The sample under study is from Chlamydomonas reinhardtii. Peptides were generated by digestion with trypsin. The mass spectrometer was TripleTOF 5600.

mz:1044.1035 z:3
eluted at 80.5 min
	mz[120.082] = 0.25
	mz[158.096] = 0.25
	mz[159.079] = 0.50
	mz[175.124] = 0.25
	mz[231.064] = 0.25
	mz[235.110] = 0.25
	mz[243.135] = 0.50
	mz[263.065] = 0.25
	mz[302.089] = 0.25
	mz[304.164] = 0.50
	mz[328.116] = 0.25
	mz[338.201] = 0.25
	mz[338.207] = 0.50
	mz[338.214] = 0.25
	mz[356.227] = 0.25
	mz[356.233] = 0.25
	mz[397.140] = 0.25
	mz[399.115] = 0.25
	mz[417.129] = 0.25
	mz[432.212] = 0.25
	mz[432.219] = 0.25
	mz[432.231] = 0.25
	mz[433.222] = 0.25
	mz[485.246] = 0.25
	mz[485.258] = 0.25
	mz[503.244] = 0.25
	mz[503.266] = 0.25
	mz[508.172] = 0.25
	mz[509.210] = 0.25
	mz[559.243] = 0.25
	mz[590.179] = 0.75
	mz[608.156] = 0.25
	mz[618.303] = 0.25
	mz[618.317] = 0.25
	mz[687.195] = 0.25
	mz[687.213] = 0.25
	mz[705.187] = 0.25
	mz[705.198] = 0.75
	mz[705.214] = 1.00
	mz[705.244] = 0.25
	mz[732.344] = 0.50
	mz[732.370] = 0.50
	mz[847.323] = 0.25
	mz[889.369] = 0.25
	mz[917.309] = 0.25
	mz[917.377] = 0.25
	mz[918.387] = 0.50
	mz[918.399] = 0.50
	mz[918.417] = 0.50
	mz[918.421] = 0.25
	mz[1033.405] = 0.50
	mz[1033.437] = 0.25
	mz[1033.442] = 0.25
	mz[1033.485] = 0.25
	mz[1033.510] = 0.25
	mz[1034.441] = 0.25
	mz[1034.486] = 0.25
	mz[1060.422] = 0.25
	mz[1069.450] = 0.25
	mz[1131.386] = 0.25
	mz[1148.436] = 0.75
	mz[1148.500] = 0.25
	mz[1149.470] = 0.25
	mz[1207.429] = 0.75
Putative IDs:
1) ELLM[Oxidation]PDDM[Oxidation]DDLVDADDFDDGENWQER (confidence 0.90)
Modifications: oxidation on M4 and oxidation on M8
Calculated mass: 3129.2339 Da
Explained intensity: 29%
Bonds covered: 9 of 25
Identified fragments: 120.082 = F immonium | 243.135 = b2 | 304.164 = y2 | 328.116 = internal PDD | 338.207 = b3-H2O | 417.129 = internal DADD | 432.219 = y3 | 485.246 = b4-H2O | 503.244 = b4 | 590.179 = internal PDDM[Oxidation]D | 618.303 = y4 | 732.344 = y5 | 847.323 = y14-H2O²⁺ | 918.399 = y7 | 1033.437 = y8 | 1207.429 = b10